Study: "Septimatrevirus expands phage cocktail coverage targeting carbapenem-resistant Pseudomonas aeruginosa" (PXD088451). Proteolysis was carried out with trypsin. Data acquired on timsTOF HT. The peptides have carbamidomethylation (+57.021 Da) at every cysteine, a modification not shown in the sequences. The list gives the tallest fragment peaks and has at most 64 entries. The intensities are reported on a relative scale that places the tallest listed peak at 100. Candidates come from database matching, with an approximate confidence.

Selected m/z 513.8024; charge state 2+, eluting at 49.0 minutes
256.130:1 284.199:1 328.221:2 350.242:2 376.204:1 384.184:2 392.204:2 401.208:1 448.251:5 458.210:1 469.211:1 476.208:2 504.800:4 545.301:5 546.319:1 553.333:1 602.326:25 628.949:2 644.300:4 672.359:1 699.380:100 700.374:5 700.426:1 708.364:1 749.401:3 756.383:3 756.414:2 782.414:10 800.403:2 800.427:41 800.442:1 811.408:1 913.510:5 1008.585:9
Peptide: ILTPGGIAER (prob. 0.99)
Modified residues: none
Chemical formula: C45H79N13O14
Monoisotopic mass: 1025.5869 Da
Precursor error: +3.2 ppm
Bond coverage: 5 of 9
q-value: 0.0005
Peaks accounted for: int(TPG) (256.130), b(3) (328.221), y(8)-NH3++ (392.204), y(9)-H2O++ (448.251), prec-H2O++ (504.800), y(5) (545.301), y(6) (602.326), y(7) (699.380), y(8)-H2O (782.414), y(8) (800.427), y(9) (913.510)